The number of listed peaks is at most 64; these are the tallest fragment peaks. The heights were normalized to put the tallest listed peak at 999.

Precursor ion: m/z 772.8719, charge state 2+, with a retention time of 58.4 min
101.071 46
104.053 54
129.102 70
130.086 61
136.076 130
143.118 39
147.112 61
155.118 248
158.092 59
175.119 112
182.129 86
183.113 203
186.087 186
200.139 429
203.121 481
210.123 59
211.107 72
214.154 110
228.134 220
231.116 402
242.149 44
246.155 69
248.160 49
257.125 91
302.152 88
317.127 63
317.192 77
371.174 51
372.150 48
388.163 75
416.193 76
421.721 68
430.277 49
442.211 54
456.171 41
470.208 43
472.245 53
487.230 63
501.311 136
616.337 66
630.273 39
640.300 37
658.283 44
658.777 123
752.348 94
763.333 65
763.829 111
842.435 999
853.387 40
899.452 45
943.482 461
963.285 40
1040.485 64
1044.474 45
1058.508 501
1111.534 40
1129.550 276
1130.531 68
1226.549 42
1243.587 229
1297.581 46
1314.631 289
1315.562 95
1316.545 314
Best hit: VMANADTPEDALAAR
Conf.: confident, 99%
Next best: none in contention
Modifications: none
Elemental formula: C63H105N19O24S
Matched intensity: 60%
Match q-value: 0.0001
Neutral mass: 1543.729 Da
Peak assignments: M immonium = 104.053; y1-NH3+ = 158.092; y1+ = 175.119; int(AN) = 186.087; a2+ = 203.121; b2+ = 231.116; y2+ = 246.155; int(ANA) = 257.125; b3+ = 302.152; int(MAN) = 317.127; y3+ = 317.192; int(ANAD) = 372.150; int(MANA) = 388.163; b4+ = 416.193; y8++ = 421.721; y4+ = 430.277; b5-NH3+ = 470.208; y9++ = 472.245; b5+ = 487.230; y5+ = 501.311; y6+ = 616.337; y8+ = 842.435; y9+ = 943.482; y10+ = 1058.508; y11-H2O+ = 1111.534; y11+ = 1129.550; y12+ = 1243.587; y13+ = 1314.631

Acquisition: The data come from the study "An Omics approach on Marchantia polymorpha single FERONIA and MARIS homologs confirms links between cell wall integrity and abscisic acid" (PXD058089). Sample species: Marchantia polymorpha. The protein sample was treated with trypsin for digestion. Instrument: Q Exactive Plus; fragmentation: HCD.